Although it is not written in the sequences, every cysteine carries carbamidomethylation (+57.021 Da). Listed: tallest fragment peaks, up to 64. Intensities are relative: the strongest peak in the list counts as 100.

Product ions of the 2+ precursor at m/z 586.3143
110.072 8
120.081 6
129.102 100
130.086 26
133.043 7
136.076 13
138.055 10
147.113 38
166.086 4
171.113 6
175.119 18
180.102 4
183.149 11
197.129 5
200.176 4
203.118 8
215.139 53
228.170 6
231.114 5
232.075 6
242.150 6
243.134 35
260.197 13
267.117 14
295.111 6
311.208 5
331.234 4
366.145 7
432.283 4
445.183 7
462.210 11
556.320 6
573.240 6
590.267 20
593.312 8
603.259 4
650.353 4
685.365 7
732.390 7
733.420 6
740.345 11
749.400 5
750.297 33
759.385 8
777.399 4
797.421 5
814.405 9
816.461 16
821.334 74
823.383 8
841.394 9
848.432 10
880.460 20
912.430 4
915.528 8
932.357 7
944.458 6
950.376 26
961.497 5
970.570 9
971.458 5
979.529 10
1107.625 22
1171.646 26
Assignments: 147.113 [y1 +K] | 260.197 [y2 +I] | 331.234 [y3 +A] | 432.283 [y4 +T] | 650.353 [y6 +AM[Oxidation]] | 797.421 [y7 +F] | 944.458 [y8 +M[Oxidation]] | 228.170 [b2 +KV] | 593.312 [b5 +M[Oxidation]FA] | 740.345 [b6 +M[Oxidation]] | 841.394 [b7 +T] | 912.430 [b8 +A] | 129.102 [y1-H2O] | 130.086 [y1-NH3] | 733.420 [y7-CH4SO] | 880.460 [y8-CH4SO] | 979.529 [y9-CH4SO] | 311.208 [b3-CH4SO] | 777.399 [b7-CH4SO] | 823.383 [b7-H2O] | 848.432 [b8-CH4SO] | 200.176 [a2] | 120.081 [imm. F]
Best hit: KVM[Oxidation]FAM[Oxidation]TAIK (secure)
Chemical formula: C52H90N12O14S2
Theoretical neutral mass: 1170.6141 Da
Precursor mass error: -0.0 ppm
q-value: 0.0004
Observed mass: 1170.614 Da
Residues the ladder does not order: K1-V2

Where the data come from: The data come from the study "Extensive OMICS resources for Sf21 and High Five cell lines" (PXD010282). Species in the dataset: Spodoptera frugiperda and Trichoplusia ni. Sample details: strain: Sf21; material: cells; extract: tryptic peptides, high pH reversed-phase prefractionated; method: MaxQuant Andromeda peak list, HCD FTMS. Protein cleavage by trypsin. Note that fragments of known charge are reported as if singly charged.